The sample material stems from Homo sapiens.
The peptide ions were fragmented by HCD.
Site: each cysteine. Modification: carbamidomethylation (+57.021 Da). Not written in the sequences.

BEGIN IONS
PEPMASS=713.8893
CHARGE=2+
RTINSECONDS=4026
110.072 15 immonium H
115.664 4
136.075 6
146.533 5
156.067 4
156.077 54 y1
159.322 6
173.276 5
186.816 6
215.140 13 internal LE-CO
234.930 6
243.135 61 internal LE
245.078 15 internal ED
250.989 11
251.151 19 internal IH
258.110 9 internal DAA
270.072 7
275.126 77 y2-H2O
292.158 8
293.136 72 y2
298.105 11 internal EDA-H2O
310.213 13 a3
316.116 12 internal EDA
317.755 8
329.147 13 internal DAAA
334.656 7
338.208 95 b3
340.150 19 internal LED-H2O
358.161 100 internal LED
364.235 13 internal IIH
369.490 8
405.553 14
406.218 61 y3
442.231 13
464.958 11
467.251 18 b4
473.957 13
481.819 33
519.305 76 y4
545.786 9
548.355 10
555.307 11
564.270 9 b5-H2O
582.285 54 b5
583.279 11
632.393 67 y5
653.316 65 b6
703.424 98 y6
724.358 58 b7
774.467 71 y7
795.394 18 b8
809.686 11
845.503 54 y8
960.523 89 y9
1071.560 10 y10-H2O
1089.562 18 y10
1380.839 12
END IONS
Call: [Gln->pyro-Glu]-QILEDAAALIIHH, probability 99%
PTMs: cyclisation to pyroglutamate on the N-terminus
Elemental formula: C65H103N17O19
Calculated mass: 1425.7616 Da
Mass error: +1.7 ppm
Matched intensity: 85%
Bond coverage: 10 of 12
Source protein: Paired amphipathic helix protein Sin3a (SIN3A, Q96ST3)
Organism: Homo sapiens
Neutral mass: 1425.764 Da
Order taken from the database: Q1-L3